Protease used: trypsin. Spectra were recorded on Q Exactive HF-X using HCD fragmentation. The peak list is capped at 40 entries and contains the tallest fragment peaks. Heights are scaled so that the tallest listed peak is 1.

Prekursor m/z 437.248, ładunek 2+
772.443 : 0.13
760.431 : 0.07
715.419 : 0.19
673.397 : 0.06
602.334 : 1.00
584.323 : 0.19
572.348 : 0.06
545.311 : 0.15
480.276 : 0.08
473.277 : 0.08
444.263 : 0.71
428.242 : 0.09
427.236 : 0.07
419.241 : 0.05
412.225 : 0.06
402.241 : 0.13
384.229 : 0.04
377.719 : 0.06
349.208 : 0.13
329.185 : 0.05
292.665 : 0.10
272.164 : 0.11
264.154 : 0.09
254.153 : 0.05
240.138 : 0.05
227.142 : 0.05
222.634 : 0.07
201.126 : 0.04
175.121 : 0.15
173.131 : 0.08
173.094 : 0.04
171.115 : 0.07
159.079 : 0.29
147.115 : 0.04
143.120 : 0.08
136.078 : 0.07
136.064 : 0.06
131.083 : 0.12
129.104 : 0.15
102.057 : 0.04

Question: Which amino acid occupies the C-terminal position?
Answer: Arginine (R)

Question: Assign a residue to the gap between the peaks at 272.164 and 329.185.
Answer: The gap comes to 57.021. The residue that fits is glycine (G), residue mass 57.021.

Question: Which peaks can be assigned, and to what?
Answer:
- 175.121: y1 +R
- 444.263: y4 +PAT
- 222.634: y4^2
- 545.311: y5 +T
- 602.334: y6 +G
- 715.419: y7 +L
- 772.443: y8 +G
- 159.079: b2 +TG
- 272.164: b3 +L
- 329.185: b4 +G
- 427.236: y4-NH3
- 264.154: y5-H2O^2
- 584.323: y6-H2O
- 292.665: y6-H2O^2
- 349.208: y7-H2O^2
- 377.719: y8-H2O^2
- 254.153: b3-H2O
- 412.225: b5-H2O
- 131.083: a2
- 428.242: p-H2O^2
- 143.120: GL-CO internal
- 171.115: GL internal
- 173.094: AT internal

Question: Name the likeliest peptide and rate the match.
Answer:
1) TGLGTPATR [very high]